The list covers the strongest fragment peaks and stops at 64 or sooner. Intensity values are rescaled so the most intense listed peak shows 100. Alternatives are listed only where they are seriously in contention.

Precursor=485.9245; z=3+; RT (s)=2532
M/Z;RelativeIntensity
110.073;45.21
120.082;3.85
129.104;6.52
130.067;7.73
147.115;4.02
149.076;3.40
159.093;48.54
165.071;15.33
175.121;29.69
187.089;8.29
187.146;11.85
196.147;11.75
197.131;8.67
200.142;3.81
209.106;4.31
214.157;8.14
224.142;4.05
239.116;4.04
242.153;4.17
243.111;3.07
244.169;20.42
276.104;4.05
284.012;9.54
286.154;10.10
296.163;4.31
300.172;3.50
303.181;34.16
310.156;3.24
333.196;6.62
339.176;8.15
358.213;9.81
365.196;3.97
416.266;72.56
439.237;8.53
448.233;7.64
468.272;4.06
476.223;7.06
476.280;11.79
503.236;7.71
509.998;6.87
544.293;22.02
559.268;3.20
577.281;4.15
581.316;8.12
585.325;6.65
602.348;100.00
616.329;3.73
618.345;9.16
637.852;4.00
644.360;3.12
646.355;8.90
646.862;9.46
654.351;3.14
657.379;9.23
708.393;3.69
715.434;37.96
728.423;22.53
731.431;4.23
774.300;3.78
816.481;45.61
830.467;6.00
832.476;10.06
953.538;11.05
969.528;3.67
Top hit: M[Oxidation]QNLHTLWLQR, confident, 99%
Modified residues: oxidation on M1 | Theoretical neutral mass: 1454.7453 Da | Precursor mass error: +4.4 ppm | Intensity explained: 62% | Bond coverage: 8 of 10 | Protein: Leucine-rich repeat-containing protein 39 (LRRC39, Q96DD0) | Residues: 221-231 | Organism: Homo sapiens | Measured neutral mass: 1454.752 Da | Order not shown by the fragments: M1-Q2, N3-L4
Labelled peaks: H immonium (110.073), W immonium (159.093), y1 (175.121), LQ-CO internal (214.157), HT internal (239.116), LQ internal (242.153), QN internal (243.111), b2 (276.104), y2-NH3 (286.154), LW internal (300.172), y2 (303.181), NLH internal (365.196), y3 (416.266), b4-CH4SO (439.237), y7-H2O^2+ (468.272), b4 (503.236), y4-NH3 (585.325), y4 (602.348), y10-NH3^2+ (646.355), y10-NH3^2+ isotope (646.862), y5 (715.434), y6 (816.481), y7 (953.538)

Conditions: Sample source (organism): Homo sapiens. The protease used was trypsin. Peptide fragmentation: HCD.